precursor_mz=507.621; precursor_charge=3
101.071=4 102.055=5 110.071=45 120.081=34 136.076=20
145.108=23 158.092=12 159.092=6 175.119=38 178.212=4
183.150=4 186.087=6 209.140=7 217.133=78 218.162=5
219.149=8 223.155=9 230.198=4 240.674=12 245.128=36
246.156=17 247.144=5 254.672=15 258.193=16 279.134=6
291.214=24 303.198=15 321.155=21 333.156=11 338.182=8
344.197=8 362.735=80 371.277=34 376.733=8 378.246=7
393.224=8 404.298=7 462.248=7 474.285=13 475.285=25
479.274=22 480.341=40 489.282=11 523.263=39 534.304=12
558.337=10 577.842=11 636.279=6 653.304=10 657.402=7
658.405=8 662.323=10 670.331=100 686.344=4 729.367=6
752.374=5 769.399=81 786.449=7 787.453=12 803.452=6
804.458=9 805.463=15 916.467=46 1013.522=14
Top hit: (+144.10)-LLHPFVFGQYR
Confidence in the match: 0.99
Molecular formula: C72[13C]3H109N18[15N]O15 | Calculated monoisotopic mass: 1519.8422 Da | Matched intensity: 66% | Backbone bonds with an ion: 9 of 10 | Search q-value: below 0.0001 | Protein match: DENN domain-containing protein 10 (Dennd10, Q9D8N2) | Position in protein: 55-65 | Organism: Mus musculus | Measured neutral mass: 1519.841 Da
Assignments:
670.33: y5
769.40: y6
217.13: int(PF-CO)
916.47: y7
110.07: Imm-H
480.34: a3
523.26: y4
175.12: y1
245.13: int(PF)
120.08: Imm-F
371.28: b2
145.11: whole tag
321.16: y2-NH3
136.08: Imm-Y
258.19: b1
254.67: b3^2
303.20: b4^2
1013.52: y8
158.09: y1-NH3
333.16: int(FGQ)
653.30: y5-NH3
338.18: y2
344.20: int(PFV)
219.15: int(FV-CO)
376.73: b5^2
186.09: int(GQ)
247.14: int(FV)
752.37: y6-NH3
101.07: Imm-Q
230.20: a1

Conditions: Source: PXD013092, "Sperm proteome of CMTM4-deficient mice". The analysed material came from Mus musculus. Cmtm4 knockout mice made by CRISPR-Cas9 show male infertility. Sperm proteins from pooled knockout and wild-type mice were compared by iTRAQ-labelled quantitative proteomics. Sample conditions: material: sperm; itraq mix: Cmtm4 knockout and wild type. Protein cleavage by trypsin. Instrument = Q Exactive.